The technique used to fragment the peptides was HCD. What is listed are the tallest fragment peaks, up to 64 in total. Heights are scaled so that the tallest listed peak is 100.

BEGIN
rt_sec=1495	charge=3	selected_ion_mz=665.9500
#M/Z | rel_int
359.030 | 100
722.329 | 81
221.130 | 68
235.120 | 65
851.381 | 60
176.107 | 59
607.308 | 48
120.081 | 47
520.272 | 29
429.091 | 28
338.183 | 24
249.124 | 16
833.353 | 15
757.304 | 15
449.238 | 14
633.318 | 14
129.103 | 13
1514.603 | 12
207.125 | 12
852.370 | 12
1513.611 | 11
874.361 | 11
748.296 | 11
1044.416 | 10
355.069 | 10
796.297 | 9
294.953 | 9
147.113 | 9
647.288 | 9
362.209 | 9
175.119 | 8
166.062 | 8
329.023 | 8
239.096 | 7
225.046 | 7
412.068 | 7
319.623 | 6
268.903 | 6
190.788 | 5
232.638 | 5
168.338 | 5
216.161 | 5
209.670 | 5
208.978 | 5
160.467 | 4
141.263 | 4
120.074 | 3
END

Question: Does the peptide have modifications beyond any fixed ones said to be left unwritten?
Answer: Affirmative: oxidation on M8.

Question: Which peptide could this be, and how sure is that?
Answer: FTPHPDSM(+15.99)DTEDSASSQK (confidence 0.99)

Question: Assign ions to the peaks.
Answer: 120.08 is imm F | 129.10 is y1-18 | 147.11 is y1 | 207.13 is int PH-28 | 221.13 is a2 | 235.12 is int PH | 249.12 is b2 | 362.21 is y3 | 449.24 is y4 | 520.27 is y5 | 607.31 is y6 | 722.33 is y7 | 748.30 is y14-18^2 | 757.30 is y14^2 | 851.38 is y8 | 874.36 is y16^2 | 1044.42 is b9 | 1513.61 is y14 | 1514.60 is y14 isotope

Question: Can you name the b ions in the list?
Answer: b2 and b9.

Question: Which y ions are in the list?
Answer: y1, y3, y4, y5, y6, y7, y8, y14 and y16.

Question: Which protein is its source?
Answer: Centrosomal protein of 72 kDa (CEP72, Q9P209), residues 297 to 314.

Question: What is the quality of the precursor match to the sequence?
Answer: That is an error of +5.9 ppm, since the calculated m/z is 665.9461.